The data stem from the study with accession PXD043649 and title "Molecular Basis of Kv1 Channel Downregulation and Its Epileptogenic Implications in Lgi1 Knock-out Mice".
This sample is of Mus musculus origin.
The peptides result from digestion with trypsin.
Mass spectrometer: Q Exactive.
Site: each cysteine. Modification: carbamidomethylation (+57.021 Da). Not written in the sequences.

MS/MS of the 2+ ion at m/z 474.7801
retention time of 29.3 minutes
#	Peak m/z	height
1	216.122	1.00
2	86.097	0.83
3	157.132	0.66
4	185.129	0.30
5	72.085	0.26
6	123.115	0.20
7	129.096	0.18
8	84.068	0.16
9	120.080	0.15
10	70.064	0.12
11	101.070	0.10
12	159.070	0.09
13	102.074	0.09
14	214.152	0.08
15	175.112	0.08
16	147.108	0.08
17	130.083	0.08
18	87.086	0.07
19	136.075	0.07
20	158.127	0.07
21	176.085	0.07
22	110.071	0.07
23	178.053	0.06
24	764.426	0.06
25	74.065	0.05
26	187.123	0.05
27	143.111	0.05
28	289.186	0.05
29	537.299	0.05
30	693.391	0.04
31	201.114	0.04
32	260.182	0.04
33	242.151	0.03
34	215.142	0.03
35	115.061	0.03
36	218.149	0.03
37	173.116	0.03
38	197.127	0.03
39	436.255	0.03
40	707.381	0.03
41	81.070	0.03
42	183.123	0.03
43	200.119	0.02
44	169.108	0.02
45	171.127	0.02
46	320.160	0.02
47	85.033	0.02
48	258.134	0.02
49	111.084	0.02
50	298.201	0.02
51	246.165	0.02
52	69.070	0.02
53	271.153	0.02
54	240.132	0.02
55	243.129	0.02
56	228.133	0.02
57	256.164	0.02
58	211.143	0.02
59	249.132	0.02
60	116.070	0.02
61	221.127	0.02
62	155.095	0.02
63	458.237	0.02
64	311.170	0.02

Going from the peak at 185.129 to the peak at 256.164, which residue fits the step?
With a residue mass of 71.037, alanine (A) matches the gap of 71.035.

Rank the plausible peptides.
ALAGVTFAAK
Posterior probability: 99%
Could also be: n/a

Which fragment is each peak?
86.097 immonium L/I | 120.080 immonium F | 157.132 a2 | 185.129 b2 | 218.149 y2 | 228.133 int. AGV | 242.151 int. LAG | 256.164 b3 | 289.186 y3 | 320.160 int. TFA | 436.255 y4 | 537.299 y5 | 693.391 y7 | 764.426 y8

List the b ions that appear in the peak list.
b2 and b3.

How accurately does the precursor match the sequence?
The computed m/z is 474.7793; the error is therefore +1.7 ppm.